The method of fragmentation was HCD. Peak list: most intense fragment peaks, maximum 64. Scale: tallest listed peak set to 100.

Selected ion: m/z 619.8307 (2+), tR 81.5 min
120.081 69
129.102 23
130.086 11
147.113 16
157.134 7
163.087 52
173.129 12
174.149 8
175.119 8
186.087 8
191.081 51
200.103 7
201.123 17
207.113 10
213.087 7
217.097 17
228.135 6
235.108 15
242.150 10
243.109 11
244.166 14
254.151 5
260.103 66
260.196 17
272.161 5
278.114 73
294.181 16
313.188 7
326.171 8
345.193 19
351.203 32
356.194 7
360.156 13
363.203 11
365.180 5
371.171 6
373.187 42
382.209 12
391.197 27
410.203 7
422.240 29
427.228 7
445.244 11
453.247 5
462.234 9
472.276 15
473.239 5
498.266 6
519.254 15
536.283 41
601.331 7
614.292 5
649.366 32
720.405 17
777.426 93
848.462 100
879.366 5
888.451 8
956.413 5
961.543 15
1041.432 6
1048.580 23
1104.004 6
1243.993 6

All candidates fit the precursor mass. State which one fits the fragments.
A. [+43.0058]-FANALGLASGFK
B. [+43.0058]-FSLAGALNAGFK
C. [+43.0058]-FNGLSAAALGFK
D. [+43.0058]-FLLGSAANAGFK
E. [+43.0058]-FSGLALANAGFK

Option B, [+43.0058]-FSLAGALNAGFK. In terms of matched b and y ions, the counts are 6 for A, 17 for B, 6 for C, 8 for D and 12 for E.

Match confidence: 99%
Marked peaks: imm. F (120.08), y1-H2O+ (129.10), y1-NH3+ (130.09), y1+ (147.11), a1+ (163.09), SL-CO internal (173.13), NA internal (186.09), b1+ (191.08), AGA internal (200.10), SL internal (201.12), LN internal (228.14), LAG internal (242.15), NAG internal (243.11), SLA-H2O internal (254.15), b2-H2O+ (260.10), SLA internal (272.16), b2+ (278.11), y2+ (294.18), LAGA internal (313.19), y3+ (351.20), GALN internal (356.19), a3+ (363.20), b3-H2O+ (373.19), b3+ (391.20), y4+ (422.24), b4+ (462.23), b5+ (519.25), y5+ (536.28), y6+ (649.37), y7+ (720.41), y8+ (777.43), y9+ (848.46), b9+ (888.45), y10+ (961.54), y11+ (1048.58)